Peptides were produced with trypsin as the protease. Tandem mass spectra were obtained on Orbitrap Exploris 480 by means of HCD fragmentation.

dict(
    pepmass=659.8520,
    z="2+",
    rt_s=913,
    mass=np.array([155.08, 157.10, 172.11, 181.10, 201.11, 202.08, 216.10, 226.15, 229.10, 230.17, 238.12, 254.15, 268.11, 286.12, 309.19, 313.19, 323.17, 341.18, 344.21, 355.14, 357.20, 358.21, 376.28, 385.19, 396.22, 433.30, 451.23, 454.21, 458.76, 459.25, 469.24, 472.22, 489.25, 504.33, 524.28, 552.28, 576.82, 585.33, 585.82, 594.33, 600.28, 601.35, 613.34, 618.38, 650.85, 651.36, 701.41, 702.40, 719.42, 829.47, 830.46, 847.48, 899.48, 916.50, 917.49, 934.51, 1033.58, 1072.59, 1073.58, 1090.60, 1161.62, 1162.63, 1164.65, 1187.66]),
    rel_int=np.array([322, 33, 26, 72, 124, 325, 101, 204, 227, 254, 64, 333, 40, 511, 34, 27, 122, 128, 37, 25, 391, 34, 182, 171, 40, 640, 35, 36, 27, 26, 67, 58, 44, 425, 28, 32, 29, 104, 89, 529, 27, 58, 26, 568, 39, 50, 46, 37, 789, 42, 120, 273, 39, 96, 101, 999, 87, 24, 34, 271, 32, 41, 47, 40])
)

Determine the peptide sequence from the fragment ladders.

The precursor, m/z 659.8520 with charge state 2+, has neutral mass 1317.689 Da.

The y-ion series, read from the C-terminus, with a start of 19.018 (water plus a proton):
y1 376.28: +357.26 = K(+229.16)
y2 433.30: +57.02 = G
y3 504.33: +71.03 = A
y4 618.38: +114.05 = N
y5 719.42: +101.04 = T
y6 847.48: +128.06 = Q
y7 934.51: +87.03 = S
y8 1033.58: +99.07 = V
y9 1090.60: +57.02 = G
y10 1187.66: +97.06 = P
Subtract the last y ion from the whole peptide (MH+): 131.04 = M

Reading from the N-terminal end, the b series starts at a proton (1.007):
b2 229.10: +228.09 = maybe D + L/I, or E + V, or M + P, or N + N; order not shown
b3 286.12: +57.02 = G
b4 385.19: +99.07 = V
b5 472.22: +87.03 = S
b6 600.28: +128.06 = Q

Sequence matched: MPGVSQTNAGK[TMT6plex] (theoretical mass 1317.691 Da).

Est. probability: 99%
Peak annotations:
int(PG)	155.08
int(GV)	157.10
a2+	201.11
int(SQ)	216.10
b2+	229.10
whole tag	230.17
int(PGV)	254.15
b3-H2O+	268.11
b3+	286.12
int(PGVS)	341.18
a4+	357.20
y1+	376.28
b4+	385.19
y2+	433.30
b5-H2O+	454.21
y7-H2O++	458.76
y7-NH3++	459.25
int(PGVSQ)	469.24
b5+	472.22
y3+	504.33
y10-H2O++	585.33
y10-NH3++	585.82
y10++	594.33
b6+	600.28
y4-NH3+	601.35
y4+	618.38
precursor-H2O++	650.85
y5-H2O+	701.41
y5-NH3+	702.40
y5+	719.42
y6-H2O+	829.47
y6-NH3+	830.46
y6+	847.48
y7-H2O+	916.50
y7-NH3+	917.49
y7+	934.51
y8+	1033.58
y9-H2O+	1072.59
y9-NH3+	1073.58
y9+	1090.60
y10+	1187.66